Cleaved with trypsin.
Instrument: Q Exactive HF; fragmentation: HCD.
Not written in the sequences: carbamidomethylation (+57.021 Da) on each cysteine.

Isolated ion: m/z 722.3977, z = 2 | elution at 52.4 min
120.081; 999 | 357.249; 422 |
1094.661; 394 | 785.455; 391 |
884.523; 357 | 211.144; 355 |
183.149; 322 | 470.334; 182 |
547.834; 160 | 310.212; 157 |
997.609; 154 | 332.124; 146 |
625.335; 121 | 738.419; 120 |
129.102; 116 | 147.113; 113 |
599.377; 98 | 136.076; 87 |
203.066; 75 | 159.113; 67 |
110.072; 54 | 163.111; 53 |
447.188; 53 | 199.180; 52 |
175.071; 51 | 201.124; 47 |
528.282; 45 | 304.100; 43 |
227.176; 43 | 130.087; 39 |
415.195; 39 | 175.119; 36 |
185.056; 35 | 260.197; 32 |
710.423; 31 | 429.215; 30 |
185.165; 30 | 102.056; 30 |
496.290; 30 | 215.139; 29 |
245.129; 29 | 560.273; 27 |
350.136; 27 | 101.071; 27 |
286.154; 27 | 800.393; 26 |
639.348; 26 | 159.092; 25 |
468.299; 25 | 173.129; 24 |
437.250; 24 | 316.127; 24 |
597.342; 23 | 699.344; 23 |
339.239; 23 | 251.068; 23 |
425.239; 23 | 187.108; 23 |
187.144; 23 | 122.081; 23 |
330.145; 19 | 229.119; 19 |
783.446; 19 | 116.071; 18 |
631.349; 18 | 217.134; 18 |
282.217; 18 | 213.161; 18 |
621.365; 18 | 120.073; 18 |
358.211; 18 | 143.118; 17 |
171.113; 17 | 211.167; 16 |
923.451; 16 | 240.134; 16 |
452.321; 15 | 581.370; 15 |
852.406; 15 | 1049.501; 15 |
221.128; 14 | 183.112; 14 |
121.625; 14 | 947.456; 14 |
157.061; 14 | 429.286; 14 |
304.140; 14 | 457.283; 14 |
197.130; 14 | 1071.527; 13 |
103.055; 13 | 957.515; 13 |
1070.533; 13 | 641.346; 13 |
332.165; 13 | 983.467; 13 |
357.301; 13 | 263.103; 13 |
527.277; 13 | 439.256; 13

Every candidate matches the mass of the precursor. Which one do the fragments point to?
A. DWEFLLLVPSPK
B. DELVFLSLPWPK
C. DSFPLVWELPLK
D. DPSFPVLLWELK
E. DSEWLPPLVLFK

C, DSFPLVWELPLK. b and y ions that find a matching peak: 1 for A, 1 for B, 15 for C, 4 for D and 3 for E.

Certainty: almost certain
Assignments: 147.11 -> y1 +K, 260.20 -> y2 +L, 357.25 -> y3 +P, 470.33 -> y4 +L, 599.38 -> y5 +E, 785.46 -> y6 +W, 884.52 -> y7 +V, 997.61 -> y8 +L, 1094.66 -> y9 +P, 547.83 -> y9++, 621.37 -> y10++ +F, 203.07 -> b2 +DS, 350.14 -> b3 +F, 447.19 -> b4 +P, 560.27 -> b5 +L, 129.10 -> y1-H2O, 130.09 -> y1-NH3, 339.24 -> y3-H2O, 452.32 -> y4-H2O, 581.37 -> y5-H2O, 185.06 -> b2-H2O, 332.12 -> b3-H2O, 175.07 -> a2, 183.15 -> int(PL-CO), 185.17 -> int(LV-CO), 211.14 -> int(PL), 213.16 -> int(LV), 217.13 -> int(FP-CO), 245.13 -> int(FP), 286.15 -> int(VW), 310.21 -> int(PLV), 316.13 -> int(WE), 358.21 -> int(FPL), 415.20 -> int(VWE), 429.22 -> int(WEL), 457.28 -> int(FPLV), 496.29 -> int(PLVW), 528.28 -> int(LVWE), 625.34 -> int(PLVWE), 738.42 -> int(PLVWEL), 102.06 -> imm E, 120.08 -> imm F, 159.09 -> imm W